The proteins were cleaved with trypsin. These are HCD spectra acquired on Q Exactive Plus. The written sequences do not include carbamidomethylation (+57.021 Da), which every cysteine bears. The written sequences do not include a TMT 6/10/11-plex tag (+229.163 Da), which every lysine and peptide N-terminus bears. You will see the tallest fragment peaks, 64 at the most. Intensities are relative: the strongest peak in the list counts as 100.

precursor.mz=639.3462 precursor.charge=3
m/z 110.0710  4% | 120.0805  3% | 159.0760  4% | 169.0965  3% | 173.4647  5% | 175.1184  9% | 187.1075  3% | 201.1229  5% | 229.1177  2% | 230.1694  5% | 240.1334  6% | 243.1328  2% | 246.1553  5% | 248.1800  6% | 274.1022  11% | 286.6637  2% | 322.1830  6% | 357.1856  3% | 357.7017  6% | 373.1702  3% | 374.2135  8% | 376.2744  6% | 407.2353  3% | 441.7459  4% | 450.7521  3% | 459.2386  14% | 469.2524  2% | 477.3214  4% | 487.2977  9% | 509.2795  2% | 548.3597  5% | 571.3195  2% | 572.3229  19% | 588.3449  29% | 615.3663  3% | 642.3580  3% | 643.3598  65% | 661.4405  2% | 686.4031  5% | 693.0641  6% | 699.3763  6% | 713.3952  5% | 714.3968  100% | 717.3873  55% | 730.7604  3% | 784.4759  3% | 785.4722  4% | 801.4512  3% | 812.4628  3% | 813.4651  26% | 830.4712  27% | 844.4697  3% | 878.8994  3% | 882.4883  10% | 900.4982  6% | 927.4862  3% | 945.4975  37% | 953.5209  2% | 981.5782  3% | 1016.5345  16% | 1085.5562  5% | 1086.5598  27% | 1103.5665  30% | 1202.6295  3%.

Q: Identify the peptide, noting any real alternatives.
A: NDLAAVSADIETLQAR - 99%

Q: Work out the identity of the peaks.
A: {"159.0760": "internal SA", "169.0965": "internal VS-18", "175.1184": "y1", "187.1075": "internal VS", "201.1229": "internal DL-28", "229.1177": "internal DL", "230.1694": "tag ion", "243.1328": "internal IE", "246.1553": "y2", "274.1022": "internal SAD", "357.1856": "y3-17", "373.1702": "internal VSAD", "374.2135": "y3", "459.2386": "b2", "487.2977": "y4", "571.3195": "y5-17", "572.3229": "b3", "588.3449": "y5", "615.3663": "a4", "643.3598": "b4", "686.4031": "a5", "699.3763": "y6-18", "714.3968": "b5", "717.3873": "y6", "785.4722": "a6", "812.4628": "y7-18", "813.4651": "b6", "830.4712": "y7", "882.4883": "b7-18", "900.4982": "b7", "927.4862": "y8-18", "945.4975": "y8", "953.5209": "b8-18", "1016.5345": "y9", "1085.5562": "y10-18", "1086.5598": "b9", "1103.5665": "y10", "1202.6295": "y11"}